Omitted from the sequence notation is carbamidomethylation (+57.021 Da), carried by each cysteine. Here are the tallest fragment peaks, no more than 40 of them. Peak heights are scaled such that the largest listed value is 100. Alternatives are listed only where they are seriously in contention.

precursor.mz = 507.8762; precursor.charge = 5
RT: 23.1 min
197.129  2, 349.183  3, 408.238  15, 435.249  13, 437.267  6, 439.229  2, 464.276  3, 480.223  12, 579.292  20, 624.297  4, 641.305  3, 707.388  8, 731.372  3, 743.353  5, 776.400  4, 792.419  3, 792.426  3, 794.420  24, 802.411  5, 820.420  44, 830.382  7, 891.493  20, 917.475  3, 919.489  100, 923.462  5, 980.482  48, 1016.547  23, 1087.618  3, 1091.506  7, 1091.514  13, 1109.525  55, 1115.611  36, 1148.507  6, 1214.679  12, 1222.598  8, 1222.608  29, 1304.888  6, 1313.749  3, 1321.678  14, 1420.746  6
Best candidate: HRWPATAVPVVVIEGESKVMSSR
Confidence: 0.99
Formula: C112H183N33O32S
Calculated monoisotopic mass: 2534.3428 Da
Precursor error: +0.7 ppm
Backbone bonds with an ion: 14 of 22
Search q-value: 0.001
Protein match: Exostosin-1 (EXT1, Q16394)
Organism: Homo sapiens
Neutral mass: 2534.345 Da
Residues whose order the peaks leave open: H1-A7, S21-R23
Annotation: internal VP = 197.129, y3 = 349.183, y4 = 480.223, y5 = 579.292, y6 = 707.388, b6-H2O = 731.372, a7 = 792.426, y7 = 794.420, b7-H2O = 802.411, b7 = 820.420, a8 = 891.493, b8 = 919.489, y8 = 923.462, y9 = 980.482, b9 = 1016.547, a10 = 1087.618, y10-H2O = 1091.514, y10 = 1109.525, b10 = 1115.611, b11 = 1214.679, y11 = 1222.608, b12 = 1313.749, y12 = 1321.678, y13 = 1420.746

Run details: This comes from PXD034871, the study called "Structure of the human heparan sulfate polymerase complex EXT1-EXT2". The origin of the sample is Homo sapiens. Conditions of this sample: strain: FreeStyle 293-F; material: purified recombinant protein complex (EXT1-EXT2); genotype: co-expression of N-terminally truncated EXT1 and EXT2 (His-tagged, secreted); extract: in-gel trypsin digest. Proteins were digested with trypsin. Acquired on Q Exactive.